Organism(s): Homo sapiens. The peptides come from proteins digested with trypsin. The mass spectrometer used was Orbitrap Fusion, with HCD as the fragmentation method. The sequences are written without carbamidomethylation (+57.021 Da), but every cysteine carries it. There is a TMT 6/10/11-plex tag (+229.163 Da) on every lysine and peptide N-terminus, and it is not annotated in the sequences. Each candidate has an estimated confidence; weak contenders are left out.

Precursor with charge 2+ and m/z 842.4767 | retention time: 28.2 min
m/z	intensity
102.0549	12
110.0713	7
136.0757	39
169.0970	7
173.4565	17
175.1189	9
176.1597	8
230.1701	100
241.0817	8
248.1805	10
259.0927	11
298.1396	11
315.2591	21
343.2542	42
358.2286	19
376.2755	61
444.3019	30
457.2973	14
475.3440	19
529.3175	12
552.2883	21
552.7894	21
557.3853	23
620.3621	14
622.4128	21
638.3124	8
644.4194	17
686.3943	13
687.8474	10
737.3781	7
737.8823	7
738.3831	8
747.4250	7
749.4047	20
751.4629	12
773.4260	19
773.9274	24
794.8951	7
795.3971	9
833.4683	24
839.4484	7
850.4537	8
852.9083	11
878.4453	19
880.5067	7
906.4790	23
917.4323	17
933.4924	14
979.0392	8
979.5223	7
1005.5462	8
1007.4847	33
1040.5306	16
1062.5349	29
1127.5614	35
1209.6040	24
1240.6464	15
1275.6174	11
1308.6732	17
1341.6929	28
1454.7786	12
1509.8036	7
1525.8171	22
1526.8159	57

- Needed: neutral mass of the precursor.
  The m/z less the proton mass (1.00728), all multiplied by 2, is 1682.939 Da.

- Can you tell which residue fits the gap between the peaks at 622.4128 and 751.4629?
  That is a gap of 129.0501, so it matches glutamate (E) (residue mass 129.0426).

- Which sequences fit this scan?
  LTLSCEEFVK
Chance of being right: 0.99
Competing matches: none

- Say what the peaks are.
  102.0549 (imm E), 230.1701 (whole tag), 315.2591 (a1), 343.2542 (b1), 376.2755 (y1), 444.3019 (b2), 475.3440 (y2), 557.3853 (b3), 622.4128 (y3), 644.4194 (b4), 751.4629 (y4), 833.4683 (p-H2O^2), 880.5067 (y5), 933.4924 (b6), 1040.5306 (y6), 1062.5349 (b7), 1127.5614 (y7), 1209.6040 (b8), 1240.6464 (y8), 1308.6732 (b9), 1341.6929 (y9)